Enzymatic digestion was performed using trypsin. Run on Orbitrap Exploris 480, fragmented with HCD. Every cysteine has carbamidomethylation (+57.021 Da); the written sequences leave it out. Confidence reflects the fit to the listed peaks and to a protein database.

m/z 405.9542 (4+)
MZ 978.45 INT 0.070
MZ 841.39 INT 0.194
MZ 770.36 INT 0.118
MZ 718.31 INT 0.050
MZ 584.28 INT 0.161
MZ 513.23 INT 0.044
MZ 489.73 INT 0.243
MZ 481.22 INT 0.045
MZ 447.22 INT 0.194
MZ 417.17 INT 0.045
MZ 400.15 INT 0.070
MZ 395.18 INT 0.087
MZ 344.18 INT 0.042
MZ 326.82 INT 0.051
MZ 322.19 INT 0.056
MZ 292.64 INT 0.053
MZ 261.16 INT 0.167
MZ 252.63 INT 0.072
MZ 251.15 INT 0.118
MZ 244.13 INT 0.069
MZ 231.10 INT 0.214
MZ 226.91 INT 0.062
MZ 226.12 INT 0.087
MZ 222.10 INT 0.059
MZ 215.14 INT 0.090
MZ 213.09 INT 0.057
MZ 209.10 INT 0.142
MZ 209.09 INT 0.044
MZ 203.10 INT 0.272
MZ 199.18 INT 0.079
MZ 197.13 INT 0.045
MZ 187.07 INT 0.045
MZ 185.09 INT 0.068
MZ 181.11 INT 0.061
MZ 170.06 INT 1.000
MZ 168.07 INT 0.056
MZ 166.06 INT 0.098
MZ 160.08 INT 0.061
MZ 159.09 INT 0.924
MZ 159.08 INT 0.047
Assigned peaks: 159.09 imm. W, 203.10 int TE-CO, 489.73 y8 2+, 231.10 int TE, 841.39 y7, 447.22 y4, 261.16 y2, 584.28 y5, 209.10 int HA, 251.15 int IH, 770.36 y6, 395.18 int HAW, 978.45 y8, 244.13 y2-NH3, 181.11 int HA-CO, 213.09 int TE-H2O, 322.19 int IHA, 292.64 y5 2+, 326.82 y8 3+, 159.08 int GE-CO, 481.22 y8-NH3 2+, 417.17 b3, 187.07 int GE, 344.18 int TEI
Sequence: WTEIIHAWHGENK [0.99]
Mods: none; Elemental formula: C75H105N21O20; Calculated monoisotopic mass: 1619.7845 Da; Precursor error: +2.0 ppm; Intensity explained: 64%; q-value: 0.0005; Precursor neutral mass: 1619.788 Da; Order not shown by the fragments: W1-E3, G10-E11, N12-K13